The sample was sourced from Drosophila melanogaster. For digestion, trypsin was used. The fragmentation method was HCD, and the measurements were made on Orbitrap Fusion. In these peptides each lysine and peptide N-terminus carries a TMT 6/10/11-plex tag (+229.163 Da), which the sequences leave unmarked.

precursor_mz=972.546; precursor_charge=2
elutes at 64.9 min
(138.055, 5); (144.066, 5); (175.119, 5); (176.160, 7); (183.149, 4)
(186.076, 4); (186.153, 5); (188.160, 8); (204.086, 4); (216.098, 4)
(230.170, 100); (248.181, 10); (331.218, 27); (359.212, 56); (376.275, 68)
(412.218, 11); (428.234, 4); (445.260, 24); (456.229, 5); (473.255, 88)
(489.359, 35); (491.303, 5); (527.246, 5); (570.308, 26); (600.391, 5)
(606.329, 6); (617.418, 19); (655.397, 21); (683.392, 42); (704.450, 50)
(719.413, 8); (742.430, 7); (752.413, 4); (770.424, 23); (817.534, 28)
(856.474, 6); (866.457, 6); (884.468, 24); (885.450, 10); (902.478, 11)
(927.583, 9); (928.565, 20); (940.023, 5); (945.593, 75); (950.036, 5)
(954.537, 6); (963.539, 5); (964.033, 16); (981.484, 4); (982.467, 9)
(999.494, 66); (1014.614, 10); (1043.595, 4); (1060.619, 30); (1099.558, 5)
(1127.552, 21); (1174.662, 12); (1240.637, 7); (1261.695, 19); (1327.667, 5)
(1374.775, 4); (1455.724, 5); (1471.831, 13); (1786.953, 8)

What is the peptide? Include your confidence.
ENPLSNDQISQLK
How sure: very high, 99%

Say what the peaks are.
230.170 = cleaved tag | 473.255 = b2 | 945.593 = y6 | 376.275 = y1 | 999.494 = b7 | 359.212 = b1 | 704.450 = y4 | 683.392 = b4 | 489.359 = y2 | 1060.619 = y7 | 817.534 = y5 | 331.218 = a1 | 570.308 = b3 | 884.468 = b6 | 445.260 = a2 | 770.424 = b5 | 655.397 = a4 | 1127.552 = b8 | 928.565 = y6-NH3 | 617.418 = y3 | 1261.695 = y9 | 964.033 = parent-NH3²⁺ | 1471.831 = y11 | 1174.662 = y8 | 412.218 = NPLS internal | 927.583 = y6-H2O | 982.467 = b7-NH3 | 1240.637 = b9 | 742.430 = a5 | 856.474 = a6 | 866.457 = b6-H2O | 527.246 = PLSND internal | 456.229 = b2-NH3 | 1327.667 = b10 | 600.391 = y3-NH3 | 1455.724 = b11 | 1099.558 = a8 | 963.539 = parent-H2O²⁺ | 216.098 = SQ internal | 1374.775 = y10 | 752.413 = b5-H2O | 981.484 = b7-H2O | 1043.595 = y7-NH3

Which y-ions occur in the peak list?
y1, y2, y3, y4, y5, y6, y7, y8, y9, y10 and y11.

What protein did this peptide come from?
Odorant-binding protein 99c (Obp99c, A9QK28), residues 38 to 50.